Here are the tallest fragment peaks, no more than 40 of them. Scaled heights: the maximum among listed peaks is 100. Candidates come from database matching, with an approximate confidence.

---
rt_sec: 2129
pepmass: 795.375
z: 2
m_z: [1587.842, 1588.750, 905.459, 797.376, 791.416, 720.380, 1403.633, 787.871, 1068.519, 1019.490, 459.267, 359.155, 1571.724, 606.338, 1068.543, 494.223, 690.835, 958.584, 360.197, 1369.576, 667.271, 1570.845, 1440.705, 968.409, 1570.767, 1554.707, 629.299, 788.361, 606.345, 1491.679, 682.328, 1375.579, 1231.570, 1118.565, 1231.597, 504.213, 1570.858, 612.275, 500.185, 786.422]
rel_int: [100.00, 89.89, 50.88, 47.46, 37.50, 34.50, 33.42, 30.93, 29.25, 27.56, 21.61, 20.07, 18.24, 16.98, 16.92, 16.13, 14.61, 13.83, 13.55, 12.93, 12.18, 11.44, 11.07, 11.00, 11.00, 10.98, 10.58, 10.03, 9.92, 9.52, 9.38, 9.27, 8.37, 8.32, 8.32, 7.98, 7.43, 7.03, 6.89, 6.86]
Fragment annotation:
  360.197 y3
  459.267 y4
  606.338 y5
  720.380 y6
  791.416 y7
  905.459 y8
  1068.519 y9
  1231.597 y10
  1403.633 y12
  359.155 b4
  504.213 b5-H2O
  667.271 b6-H2O
Ranked matches:
#1 SVGDYYNANFVNAR (prob. 99%)
Modified residues: none
Calculated mass: 1588.7270 Da
Bonds covered: 9 of 13
Order not fixed by the main ion series: S1-V2, G3-D4, N12-R14

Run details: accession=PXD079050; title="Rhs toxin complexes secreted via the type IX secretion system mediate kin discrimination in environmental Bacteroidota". This one is from Chryseobacterium nematophagum. Sample details: material: culture supernatant (secreted proteins); genotype: wild type; time: overnight culture; extract: TCA precipitation. The digestion used trypsin. Instrument for these spectra: timsTOF HT.